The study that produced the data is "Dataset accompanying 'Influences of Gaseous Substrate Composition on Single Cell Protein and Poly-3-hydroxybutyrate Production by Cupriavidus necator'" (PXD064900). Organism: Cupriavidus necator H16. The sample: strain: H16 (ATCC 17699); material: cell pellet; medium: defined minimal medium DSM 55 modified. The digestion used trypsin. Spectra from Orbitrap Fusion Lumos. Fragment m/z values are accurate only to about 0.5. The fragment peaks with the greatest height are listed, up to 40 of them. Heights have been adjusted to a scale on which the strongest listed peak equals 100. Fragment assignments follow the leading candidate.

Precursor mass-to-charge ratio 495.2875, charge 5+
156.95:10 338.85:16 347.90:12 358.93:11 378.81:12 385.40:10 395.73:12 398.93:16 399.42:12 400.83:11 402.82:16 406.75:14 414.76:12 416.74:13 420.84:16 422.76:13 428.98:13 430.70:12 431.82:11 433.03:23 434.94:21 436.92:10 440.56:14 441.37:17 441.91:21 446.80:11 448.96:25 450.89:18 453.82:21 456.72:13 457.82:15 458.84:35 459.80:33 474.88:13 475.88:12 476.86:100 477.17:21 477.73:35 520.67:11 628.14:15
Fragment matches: none made
Top candidate: ALPLPVSAPFHSSLLKPASDRLR
Estimated confidence: 60%
Other possibilities: something unlisted (40%)